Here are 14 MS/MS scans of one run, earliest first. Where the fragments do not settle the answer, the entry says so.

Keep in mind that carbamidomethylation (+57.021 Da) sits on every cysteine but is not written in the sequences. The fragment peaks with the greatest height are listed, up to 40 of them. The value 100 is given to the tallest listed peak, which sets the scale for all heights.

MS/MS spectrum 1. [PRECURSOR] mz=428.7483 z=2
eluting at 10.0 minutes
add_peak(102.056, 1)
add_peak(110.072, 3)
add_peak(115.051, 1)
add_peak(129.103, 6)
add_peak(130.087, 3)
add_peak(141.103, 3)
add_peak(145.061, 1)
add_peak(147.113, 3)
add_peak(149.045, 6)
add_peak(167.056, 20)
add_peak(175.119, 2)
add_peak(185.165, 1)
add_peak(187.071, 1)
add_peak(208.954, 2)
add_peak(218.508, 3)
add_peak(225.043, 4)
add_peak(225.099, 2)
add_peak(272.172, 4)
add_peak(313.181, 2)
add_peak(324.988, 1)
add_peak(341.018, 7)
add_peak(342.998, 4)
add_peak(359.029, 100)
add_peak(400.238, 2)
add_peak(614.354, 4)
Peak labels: no assignments
Candidates: no reliable match
Neutral mass: 855.482 Da

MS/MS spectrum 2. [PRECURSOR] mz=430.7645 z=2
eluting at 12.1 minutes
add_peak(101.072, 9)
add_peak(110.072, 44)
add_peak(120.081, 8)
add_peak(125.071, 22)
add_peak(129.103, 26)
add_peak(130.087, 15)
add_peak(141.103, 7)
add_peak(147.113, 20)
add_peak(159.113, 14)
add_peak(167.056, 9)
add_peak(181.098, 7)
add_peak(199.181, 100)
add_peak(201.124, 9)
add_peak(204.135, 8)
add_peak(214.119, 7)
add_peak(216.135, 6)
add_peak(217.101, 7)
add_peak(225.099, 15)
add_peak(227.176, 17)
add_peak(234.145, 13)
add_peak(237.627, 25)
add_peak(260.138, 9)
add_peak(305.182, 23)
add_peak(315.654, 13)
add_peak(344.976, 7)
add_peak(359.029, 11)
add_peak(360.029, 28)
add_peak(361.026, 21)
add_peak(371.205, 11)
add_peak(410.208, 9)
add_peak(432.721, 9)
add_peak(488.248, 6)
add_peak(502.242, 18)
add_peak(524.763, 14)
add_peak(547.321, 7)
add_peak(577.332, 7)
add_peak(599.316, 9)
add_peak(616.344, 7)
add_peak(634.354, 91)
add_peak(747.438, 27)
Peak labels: 199.181 -> a2, 634.354 -> y5, 747.438 -> y6, 129.103 -> y1-H2O, 305.182 -> y3, 147.113 -> y1, 227.176 -> b2, 130.087 -> y1-NH3, 201.124 -> internal IS, 547.321 -> y4, 616.344 -> y5-H2O, 488.248 -> internal SK[GG]GT
Candidates:
- IISK[GG]GTK, 0.95
Modifications: a diglycine remnant of ubiquitin on K4 | Chemical formula: C37H69N11O12 | Bonds covered: 5 of 6 | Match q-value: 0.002 | Protein's organism: Homo sapiens | Neutral mass: 859.514 Da

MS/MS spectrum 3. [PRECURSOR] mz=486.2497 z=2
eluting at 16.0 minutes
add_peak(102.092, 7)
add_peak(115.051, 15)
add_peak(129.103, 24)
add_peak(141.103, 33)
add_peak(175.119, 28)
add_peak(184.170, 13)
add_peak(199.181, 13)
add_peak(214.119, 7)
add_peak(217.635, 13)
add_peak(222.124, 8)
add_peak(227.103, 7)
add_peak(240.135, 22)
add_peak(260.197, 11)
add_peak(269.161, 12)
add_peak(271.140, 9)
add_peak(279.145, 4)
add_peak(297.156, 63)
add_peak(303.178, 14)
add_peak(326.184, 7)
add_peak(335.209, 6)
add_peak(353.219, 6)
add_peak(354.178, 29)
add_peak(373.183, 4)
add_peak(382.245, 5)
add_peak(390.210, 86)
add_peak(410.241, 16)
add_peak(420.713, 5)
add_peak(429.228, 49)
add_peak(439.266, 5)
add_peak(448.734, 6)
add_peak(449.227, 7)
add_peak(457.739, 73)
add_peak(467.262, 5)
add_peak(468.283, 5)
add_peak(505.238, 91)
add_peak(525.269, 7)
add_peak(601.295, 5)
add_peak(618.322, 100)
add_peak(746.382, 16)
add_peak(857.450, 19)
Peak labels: 618.322 -> y5, 505.238 -> y4, 390.210 -> y3, 354.178 -> b2, 175.119 -> y1, 303.178 -> y2, 326.184 -> a2, 601.295 -> y5-NH3, 467.262 -> b3, 439.266 -> a3, 373.183 -> y3-NH3
Candidates:
- [Gln->pyro-Glu]-QK[GG]LDSQR, 0.90
Modifications: cyclisation to pyroglutamate on the N-terminus and a diglycine remnant of ubiquitin on K2 | Chemical formula: C39H66N14O15 | Bonds covered: 5 of 6 | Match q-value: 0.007 | Protein's organism: Homo sapiens | Neutral mass: 970.485 Da

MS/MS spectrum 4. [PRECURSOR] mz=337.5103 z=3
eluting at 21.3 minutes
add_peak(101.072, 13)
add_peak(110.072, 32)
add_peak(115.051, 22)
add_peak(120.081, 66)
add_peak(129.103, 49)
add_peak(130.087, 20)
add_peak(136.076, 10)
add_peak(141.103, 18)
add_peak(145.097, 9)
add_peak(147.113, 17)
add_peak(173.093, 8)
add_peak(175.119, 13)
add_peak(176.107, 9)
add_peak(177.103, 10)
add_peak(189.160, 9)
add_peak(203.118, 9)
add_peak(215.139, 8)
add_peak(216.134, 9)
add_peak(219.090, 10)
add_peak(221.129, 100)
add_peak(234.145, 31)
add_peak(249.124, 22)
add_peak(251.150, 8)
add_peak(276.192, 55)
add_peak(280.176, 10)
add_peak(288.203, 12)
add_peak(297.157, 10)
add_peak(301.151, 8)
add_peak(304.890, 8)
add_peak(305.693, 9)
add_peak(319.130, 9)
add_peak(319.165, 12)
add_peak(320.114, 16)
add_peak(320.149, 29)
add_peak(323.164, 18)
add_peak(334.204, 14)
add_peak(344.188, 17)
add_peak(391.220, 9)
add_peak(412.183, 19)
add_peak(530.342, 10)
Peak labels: 129.103 -> y1-H2O, 130.087 -> y1-NH3, 323.164 -> b5-H2O(2+), 147.113 -> y1, 136.076 -> imm. Y
Candidates:
- KELYESNK, 0.25
Neutral mass: 1009.509 Da

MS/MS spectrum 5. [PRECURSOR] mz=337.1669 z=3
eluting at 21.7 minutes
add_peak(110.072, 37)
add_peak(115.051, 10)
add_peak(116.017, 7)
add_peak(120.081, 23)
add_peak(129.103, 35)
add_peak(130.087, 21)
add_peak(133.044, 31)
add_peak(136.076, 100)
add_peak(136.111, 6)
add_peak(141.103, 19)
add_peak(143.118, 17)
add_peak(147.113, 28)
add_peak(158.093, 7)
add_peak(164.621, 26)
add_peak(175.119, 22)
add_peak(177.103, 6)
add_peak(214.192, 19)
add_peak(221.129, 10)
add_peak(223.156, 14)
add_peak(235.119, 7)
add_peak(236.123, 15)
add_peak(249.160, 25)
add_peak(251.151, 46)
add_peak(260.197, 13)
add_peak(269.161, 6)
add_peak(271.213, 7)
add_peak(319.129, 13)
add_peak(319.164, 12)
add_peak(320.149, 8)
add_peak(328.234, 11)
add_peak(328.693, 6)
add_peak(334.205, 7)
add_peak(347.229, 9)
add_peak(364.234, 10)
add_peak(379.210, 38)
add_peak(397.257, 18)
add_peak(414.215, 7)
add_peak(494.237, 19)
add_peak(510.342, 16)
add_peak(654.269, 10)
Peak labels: 379.210 -> y3, 133.044 -> imm. C(cam), 120.081 -> imm. F, 175.119 -> y1, 494.237 -> y4, 319.129 -> y5-NH3(2+), 328.234 -> a2, 654.269 -> y5, 158.093 -> y1-NH3
Candidates:
- K[GG]ICDGFR, 0.75
Neutral mass: 1008.479 Da

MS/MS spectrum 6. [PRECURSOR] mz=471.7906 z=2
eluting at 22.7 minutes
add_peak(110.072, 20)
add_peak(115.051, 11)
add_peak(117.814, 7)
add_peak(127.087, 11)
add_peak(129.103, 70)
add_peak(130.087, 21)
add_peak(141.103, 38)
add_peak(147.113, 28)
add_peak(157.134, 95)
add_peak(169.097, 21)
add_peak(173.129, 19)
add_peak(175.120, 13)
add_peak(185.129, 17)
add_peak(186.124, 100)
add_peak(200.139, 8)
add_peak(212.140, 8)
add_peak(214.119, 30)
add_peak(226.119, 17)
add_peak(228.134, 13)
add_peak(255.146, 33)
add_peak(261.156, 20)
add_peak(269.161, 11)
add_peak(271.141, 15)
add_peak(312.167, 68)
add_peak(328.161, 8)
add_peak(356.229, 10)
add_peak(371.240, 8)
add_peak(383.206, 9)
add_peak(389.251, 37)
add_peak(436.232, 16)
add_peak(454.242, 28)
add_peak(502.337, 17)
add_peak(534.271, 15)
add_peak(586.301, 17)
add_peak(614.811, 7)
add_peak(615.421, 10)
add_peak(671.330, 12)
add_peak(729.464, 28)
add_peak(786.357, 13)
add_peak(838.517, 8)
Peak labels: 186.124 -> a2, 129.103 -> y1-H2O, 389.251 -> y2, 214.119 -> b2, 729.464 -> y5, 147.113 -> y1, 130.087 -> y1-NH3, 502.337 -> y3, 615.421 -> y4, 328.161 -> b3, 371.240 -> y2-H2O
Candidates:
- NVNLIK[GG]K, 0.95
Modifications: a diglycine remnant of ubiquitin on K6 | Chemical formula: C41H75N13O12 | Bonds covered: 5 of 6 | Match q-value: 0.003 | Protein's organism: Homo sapiens | Neutral mass: 941.567 Da

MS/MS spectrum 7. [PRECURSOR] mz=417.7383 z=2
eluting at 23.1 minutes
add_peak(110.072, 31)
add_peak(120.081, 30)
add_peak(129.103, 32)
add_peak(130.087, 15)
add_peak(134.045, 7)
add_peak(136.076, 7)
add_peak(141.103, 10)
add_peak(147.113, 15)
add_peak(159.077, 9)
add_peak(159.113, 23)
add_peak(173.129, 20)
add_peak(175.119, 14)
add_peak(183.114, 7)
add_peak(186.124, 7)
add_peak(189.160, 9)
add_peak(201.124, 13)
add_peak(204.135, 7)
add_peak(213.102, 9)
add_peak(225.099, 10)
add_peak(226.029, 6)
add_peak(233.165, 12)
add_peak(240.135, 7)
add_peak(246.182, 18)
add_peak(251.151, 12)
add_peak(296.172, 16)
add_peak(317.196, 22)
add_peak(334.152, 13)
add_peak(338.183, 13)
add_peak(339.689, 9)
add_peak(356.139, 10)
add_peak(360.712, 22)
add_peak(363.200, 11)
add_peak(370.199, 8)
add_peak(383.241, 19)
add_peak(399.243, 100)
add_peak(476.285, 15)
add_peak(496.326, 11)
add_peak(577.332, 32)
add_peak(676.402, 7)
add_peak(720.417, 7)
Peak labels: 577.332 -> y5, 476.285 -> y4, 175.119 -> y1, 363.200 -> y3, 159.077 -> b2, 676.402 -> y6, 240.135 -> b3-H2O
Candidates:
- ASVTITSR, 0.90
Modifications: none | Chemical formula: C34H63N11O13 | Bonds covered: 5 of 7 | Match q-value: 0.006 | Protein's organism: Homo sapiens | Neutral mass: 833.462 Da

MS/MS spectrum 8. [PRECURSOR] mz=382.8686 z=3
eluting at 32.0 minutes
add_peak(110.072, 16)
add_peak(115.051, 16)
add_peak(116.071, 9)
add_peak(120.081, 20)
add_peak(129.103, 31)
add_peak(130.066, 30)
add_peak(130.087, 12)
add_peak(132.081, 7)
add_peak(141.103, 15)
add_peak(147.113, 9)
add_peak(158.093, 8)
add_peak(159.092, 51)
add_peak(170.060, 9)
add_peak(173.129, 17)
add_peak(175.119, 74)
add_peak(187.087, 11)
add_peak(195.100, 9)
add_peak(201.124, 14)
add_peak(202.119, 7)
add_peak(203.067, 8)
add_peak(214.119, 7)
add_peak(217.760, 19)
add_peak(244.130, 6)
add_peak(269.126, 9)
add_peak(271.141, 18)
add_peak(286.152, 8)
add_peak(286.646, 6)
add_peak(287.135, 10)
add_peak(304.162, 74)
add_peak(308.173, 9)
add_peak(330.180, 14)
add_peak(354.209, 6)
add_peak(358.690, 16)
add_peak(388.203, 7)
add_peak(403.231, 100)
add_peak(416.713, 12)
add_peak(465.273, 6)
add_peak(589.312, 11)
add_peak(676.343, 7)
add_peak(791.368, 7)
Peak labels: 403.231 -> y3, 304.162 -> y2, 175.119 -> y1, 159.092 -> imm. W, 589.312 -> y4, 287.135 -> y2-NH3, 286.152 -> y2-H2O, 158.093 -> y1-NH3, 202.119 -> y3(2+), 676.343 -> y5, 286.646 -> y4-NH3(2+), 244.130 -> b2
Candidates:
- KDINSWVER, 0.95
Modifications: none | Chemical formula: C50H79N15O16 | Bonds covered: 6 of 8 | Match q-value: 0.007 | Protein's organism: Homo sapiens | Neutral mass: 1145.584 Da

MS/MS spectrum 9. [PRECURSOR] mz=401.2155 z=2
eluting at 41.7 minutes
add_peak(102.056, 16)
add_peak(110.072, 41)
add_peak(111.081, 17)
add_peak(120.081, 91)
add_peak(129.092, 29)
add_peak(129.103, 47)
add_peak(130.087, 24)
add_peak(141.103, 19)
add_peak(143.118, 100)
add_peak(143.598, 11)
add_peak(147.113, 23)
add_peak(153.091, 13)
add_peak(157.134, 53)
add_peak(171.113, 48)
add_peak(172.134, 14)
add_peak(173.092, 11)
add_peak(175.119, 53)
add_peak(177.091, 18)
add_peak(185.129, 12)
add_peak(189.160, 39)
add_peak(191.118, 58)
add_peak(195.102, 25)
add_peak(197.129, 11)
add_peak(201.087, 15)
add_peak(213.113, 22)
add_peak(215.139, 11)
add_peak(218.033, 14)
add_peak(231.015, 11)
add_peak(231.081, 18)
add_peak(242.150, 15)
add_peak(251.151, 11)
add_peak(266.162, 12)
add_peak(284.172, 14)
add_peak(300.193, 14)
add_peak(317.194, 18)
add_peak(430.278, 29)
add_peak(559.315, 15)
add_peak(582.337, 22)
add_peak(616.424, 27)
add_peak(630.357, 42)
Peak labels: no assignments
Candidates: no confident match
Neutral mass: 800.416 Da

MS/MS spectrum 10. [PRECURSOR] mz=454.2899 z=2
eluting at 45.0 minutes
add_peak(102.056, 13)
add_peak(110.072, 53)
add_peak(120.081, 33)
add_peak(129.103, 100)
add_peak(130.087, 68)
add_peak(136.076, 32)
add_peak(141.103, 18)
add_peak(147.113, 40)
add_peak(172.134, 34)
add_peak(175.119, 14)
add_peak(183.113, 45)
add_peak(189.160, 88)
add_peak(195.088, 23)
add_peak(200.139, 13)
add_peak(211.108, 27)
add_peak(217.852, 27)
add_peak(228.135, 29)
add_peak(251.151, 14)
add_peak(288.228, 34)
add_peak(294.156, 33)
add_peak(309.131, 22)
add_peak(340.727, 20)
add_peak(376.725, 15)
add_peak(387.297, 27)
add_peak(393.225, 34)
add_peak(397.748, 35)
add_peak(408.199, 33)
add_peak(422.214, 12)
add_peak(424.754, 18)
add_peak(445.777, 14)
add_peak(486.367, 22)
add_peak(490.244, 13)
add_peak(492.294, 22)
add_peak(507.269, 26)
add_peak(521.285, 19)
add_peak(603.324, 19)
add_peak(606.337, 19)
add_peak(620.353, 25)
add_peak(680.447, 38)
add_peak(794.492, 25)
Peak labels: no assignments
Candidates: no peptide assigned
Neutral mass: 906.565 Da

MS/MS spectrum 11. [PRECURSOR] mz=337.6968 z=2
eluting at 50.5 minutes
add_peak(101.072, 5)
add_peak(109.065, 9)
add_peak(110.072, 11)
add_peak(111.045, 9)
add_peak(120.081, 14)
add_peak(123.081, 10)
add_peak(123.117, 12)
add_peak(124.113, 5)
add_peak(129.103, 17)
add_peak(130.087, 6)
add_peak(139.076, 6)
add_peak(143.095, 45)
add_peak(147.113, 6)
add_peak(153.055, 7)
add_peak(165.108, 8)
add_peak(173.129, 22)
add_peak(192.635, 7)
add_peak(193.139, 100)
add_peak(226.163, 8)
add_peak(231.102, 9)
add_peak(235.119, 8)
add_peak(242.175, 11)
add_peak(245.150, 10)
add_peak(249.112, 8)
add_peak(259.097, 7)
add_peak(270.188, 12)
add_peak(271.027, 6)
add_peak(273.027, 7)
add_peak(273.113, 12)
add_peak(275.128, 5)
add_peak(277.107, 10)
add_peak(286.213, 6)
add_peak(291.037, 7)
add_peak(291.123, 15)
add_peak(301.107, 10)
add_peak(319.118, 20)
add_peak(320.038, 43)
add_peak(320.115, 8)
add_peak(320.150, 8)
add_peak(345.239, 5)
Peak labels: no assignments
Candidates: no reliable match
Neutral mass: 673.379 Da

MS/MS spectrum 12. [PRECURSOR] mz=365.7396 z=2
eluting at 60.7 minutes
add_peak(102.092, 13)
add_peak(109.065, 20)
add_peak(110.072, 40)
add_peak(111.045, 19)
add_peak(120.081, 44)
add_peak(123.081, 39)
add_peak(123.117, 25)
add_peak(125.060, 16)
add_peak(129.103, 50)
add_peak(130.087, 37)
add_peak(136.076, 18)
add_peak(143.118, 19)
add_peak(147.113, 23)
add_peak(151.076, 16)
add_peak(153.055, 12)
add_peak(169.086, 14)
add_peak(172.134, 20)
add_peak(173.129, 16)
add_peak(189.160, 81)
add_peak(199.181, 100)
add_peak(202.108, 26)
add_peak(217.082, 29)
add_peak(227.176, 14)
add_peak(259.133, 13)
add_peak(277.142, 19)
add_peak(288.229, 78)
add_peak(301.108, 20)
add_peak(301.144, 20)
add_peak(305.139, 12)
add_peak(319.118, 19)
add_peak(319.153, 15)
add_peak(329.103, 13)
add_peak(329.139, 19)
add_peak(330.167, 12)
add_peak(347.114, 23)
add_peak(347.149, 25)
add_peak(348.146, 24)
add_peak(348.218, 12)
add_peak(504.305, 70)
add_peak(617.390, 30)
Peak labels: no assignments
Candidates: no peptide assigned
Neutral mass: 729.465 Da

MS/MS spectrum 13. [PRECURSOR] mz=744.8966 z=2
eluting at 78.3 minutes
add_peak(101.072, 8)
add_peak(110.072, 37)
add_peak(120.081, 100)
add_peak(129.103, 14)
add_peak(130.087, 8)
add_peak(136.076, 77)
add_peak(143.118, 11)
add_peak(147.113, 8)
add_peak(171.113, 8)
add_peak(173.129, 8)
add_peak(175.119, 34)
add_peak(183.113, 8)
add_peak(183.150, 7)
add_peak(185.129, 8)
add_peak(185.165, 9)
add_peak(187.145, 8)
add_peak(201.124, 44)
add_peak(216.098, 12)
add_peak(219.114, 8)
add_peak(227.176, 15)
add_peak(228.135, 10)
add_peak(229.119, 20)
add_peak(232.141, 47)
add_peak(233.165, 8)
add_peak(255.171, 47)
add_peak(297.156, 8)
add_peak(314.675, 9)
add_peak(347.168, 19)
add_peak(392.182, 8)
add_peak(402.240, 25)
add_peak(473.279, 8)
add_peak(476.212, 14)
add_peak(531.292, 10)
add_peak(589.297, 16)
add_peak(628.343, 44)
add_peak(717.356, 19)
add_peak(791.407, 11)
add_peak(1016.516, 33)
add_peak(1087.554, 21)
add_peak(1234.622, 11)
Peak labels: no assignments
Candidates: none found
Neutral mass: 1487.779 Da

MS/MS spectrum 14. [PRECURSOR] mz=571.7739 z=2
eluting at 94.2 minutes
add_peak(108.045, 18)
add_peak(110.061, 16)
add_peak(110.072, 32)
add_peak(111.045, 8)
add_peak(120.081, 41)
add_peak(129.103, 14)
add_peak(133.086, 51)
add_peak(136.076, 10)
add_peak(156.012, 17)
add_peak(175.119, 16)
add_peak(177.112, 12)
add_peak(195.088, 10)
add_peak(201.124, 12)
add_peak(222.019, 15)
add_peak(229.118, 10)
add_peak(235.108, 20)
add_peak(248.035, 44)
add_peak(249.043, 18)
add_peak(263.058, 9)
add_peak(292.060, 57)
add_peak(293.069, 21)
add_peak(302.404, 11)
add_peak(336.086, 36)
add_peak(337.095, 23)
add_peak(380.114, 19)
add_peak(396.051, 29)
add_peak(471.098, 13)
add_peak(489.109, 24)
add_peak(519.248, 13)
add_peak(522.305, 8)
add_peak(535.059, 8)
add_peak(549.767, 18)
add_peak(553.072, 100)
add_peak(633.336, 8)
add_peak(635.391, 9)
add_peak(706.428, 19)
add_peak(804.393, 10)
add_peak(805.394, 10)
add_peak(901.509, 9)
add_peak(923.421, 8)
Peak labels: no assignments
Candidates: unassigned
Neutral mass: 1141.533 Da

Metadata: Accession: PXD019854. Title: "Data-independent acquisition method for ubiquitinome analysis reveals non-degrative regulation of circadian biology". In terms of species, the sample is from Homo sapiens. Sample details: strain: U2OS; material: cells; treatment: MG132 (proteasome inhibitor); dose: 10 µM; time: 4 h; medium: DMEM with 10% fetal bovine serum; extract: diGly (K-ε-GG) antibody enrichment; fraction: pool P1. Proteins were subjected to digestion with trypsin. Instrument: Q Exactive; fragmentation: HCD.